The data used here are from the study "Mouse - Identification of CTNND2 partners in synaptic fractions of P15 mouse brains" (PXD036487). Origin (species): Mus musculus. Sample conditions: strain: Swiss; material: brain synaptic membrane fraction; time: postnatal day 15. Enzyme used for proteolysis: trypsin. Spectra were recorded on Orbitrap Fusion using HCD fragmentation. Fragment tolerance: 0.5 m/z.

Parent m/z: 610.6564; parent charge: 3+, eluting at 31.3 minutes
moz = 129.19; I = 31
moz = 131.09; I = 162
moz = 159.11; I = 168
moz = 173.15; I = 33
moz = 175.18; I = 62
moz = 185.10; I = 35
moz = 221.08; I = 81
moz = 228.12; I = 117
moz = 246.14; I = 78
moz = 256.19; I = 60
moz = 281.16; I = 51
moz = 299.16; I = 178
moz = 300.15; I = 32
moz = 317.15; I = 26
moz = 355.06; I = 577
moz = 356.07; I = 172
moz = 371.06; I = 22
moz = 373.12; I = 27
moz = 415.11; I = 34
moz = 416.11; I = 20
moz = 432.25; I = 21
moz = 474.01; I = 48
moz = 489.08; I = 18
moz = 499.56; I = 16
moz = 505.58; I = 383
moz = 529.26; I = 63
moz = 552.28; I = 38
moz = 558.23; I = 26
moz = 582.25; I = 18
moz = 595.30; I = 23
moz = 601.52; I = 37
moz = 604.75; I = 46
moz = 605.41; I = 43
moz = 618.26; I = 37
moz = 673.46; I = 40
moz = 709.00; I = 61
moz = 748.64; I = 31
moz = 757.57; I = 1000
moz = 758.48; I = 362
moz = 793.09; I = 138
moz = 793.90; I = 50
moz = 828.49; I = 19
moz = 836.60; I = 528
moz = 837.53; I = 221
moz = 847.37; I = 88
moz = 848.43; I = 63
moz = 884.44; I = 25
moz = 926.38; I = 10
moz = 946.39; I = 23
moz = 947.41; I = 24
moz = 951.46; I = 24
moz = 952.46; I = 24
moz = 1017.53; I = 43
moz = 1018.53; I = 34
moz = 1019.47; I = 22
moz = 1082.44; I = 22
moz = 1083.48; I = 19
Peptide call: SASAPASPREMISLKER, 0.99
Mods: none
Elemental formula: C76H132N24O26S
Precursor error: +0.5 ppm
Explained intensity: 52%
From protein: Catenin delta-2 (Ctnnd2, O35927)
Location: 1092-1108
Measured neutral mass: 1828.947 Da
Peak annotations: 175.18 y1 +R | 432.25 y3 +KE | 673.46 y11²⁺ | 709.00 y12²⁺ +A | 757.57 y13²⁺ +P | 505.58 y13³⁺ | 793.09 y14²⁺ +A | 836.60 y15²⁺ +S | 159.11 b2 +SA | 246.14 b3 +S | 317.15 b4 +A | 228.12 b3-H2O | 299.16 b4-H2O | 131.09 a2